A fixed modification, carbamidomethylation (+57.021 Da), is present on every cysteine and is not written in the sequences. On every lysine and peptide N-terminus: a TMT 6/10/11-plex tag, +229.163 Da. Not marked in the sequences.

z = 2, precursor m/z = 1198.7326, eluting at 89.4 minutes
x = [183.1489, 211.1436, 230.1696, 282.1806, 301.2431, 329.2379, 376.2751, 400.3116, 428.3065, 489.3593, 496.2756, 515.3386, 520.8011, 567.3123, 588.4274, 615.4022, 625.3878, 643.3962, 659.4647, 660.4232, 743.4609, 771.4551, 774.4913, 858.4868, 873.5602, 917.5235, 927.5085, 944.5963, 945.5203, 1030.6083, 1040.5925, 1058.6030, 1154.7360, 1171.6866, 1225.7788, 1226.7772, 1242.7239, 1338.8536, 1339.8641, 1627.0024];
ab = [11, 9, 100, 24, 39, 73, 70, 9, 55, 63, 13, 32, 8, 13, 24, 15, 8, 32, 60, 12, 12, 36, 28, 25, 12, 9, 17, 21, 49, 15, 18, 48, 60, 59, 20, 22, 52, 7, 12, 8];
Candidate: VVSQQSSLLAPIAVDAVLK
Confidence: firm, 99%
Lower-ranked matches: none
Modified residues: only the fixed ones
Molecular formula: C103[13C]8H192N24[15N]2O31
Monoisotopic mass: 2395.4456 Da
Mass error: +2.1 ppm
Backbone bonds with an ion: 17 of 18
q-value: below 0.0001
Taxon: Drosophila melanogaster
Observed mass: 2395.451 Da
Fragment assignments: int PI-CO (183.1489), int PI (211.1436), cleaved tag (230.1696), int LAP (282.1806), a1 (301.2431), b1 (329.2379), y1 (376.2751), a2 (400.3116), b2 (428.3065), y2 (489.3593), int PIAVD (496.2756), b3 (515.3386), int PIAVDA (567.3123), y3 (588.4274), a4 (615.4022), b4-H2O (625.3878), b4 (643.3962), y4 (659.4647), a5 (743.4609), b5 (771.4551), y5 (774.4913), b6 (858.4868), y6 (873.5602), a7 (917.5235), b7-H2O (927.5085), y7 (944.5963), b7 (945.5203), a8 (1030.6083), b8-H2O (1040.5925), b8 (1058.6030), y9 (1154.7360), b9 (1171.6866), y10 (1225.7788), y10 iso1 (1226.7772), b10 (1242.7239), y11 (1338.8536), y11 iso1 (1339.8641)

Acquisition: The sample was prepared from Drosophila melanogaster. Sample details: material: embryos; time: 18-24 h after egg laying; extract: anti-HA immunoprecipitation; mixed conditions: BRWD3-HA IP and Oregon-R control IP, 3 replicates each. Peptides were produced with trypsin as the protease. The measurements used Orbitrap Fusion as the mass spectrometer and HCD for fragmentation.